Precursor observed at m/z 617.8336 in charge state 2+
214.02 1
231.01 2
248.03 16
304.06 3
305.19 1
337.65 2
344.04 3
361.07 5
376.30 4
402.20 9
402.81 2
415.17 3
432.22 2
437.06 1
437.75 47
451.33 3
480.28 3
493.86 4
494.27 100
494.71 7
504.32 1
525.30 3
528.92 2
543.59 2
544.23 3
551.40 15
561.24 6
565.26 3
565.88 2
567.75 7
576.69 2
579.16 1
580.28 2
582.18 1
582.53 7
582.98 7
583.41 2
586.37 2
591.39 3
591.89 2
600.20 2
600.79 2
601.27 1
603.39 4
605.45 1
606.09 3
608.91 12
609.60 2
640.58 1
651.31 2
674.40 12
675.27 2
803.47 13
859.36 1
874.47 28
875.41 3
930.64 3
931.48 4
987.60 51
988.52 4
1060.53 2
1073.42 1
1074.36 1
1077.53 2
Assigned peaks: 248.03 is y2; 361.07 is y3; 432.22 is y4; 376.30 is b1; 803.47 is b5; 874.47 is b6; 987.60 is b7; 344.04 is y3-NH3; 415.17 is y4-NH3; 674.40 is b4 or y6; 608.91 is prec-H2O²⁺; 875.41 is b6 iso1; 988.52 is b7 iso1
Plausible peptides:
1. (tmtpro)-AQGIEAIND: 98%
Mods: a TMTpro tag on the N-terminus
Calculated mass: 1233.6526 Da
Explained intensity: 35%
From protein: Rifampin ADP-ribosyl transferase (KY5_0105c, A0A291Q0S5)
Residues: 133-141
Observed mass: 1233.653 Da

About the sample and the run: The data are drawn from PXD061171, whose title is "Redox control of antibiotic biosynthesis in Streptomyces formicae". Organism of origin: Streptomyces formicae. Recorded for this sample: material: whole-cell biomass; medium: SFM agar; time: 5 days growth. Proteins were subjected to digestion with trypsin. Measured on Orbitrap Eclipse (CID). Fragment masses are of low resolution, good to about 0.5 m/z.